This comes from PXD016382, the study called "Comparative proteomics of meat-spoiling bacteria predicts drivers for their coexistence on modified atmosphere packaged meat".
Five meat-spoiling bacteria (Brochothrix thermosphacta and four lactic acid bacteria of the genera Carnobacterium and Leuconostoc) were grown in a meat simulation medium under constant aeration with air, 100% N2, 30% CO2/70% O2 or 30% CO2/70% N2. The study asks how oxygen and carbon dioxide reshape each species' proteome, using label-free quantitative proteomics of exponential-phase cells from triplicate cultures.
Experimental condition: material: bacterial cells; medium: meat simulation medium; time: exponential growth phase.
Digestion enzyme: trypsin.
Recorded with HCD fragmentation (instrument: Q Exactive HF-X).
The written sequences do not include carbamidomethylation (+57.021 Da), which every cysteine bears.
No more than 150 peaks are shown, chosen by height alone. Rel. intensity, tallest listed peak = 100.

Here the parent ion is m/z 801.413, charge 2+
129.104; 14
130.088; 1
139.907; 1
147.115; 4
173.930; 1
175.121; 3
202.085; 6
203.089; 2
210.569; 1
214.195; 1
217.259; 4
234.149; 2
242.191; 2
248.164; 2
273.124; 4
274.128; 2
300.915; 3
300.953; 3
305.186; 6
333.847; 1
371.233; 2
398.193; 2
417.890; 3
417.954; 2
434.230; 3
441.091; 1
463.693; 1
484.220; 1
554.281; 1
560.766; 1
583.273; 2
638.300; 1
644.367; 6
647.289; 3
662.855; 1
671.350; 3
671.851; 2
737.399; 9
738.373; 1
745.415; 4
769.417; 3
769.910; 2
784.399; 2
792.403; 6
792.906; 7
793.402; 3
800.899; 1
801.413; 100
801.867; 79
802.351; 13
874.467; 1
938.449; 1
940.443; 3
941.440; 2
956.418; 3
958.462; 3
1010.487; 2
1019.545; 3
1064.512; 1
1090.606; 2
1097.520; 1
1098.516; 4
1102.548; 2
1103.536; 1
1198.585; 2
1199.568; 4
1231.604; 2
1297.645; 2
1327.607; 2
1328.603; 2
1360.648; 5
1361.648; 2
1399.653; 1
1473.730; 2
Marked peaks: 147.115 y1 +K | 248.164 y2 +T | 305.186 y3 +G | 434.230 y4 +E | 644.367 y6 +PI | 745.415 y7 +T | 874.467 y8 +E | 1102.548 y10 +NN | 1231.604 y11 +E | 1360.648 y12 +E | 1473.730 y13 +I | 242.191 b2 +KI | 371.233 b3 +E | 958.462 b8 | 1297.645 b11 +PIE | 129.104 y1-H2O | 130.088 y1-NH3 | 940.443 b8-H2O | 214.195 a2 | 792.403 precursor-H2O++ | 792.906 precursor-NH3++ | 801.413 precursor++ | 793.402 precursor-NH3++ isotope | 941.440 b8-H2O isotope | 1361.648 y12 isotope
Call: KIEENNETPIEGTK (99%)
PTMs: none | Monoisotopic mass: 1600.7944 Da | Explained intensity: 49% | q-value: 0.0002 | Precursor neutral mass: 1600.811 Da | Order not fixed by the main ion series: P9-I10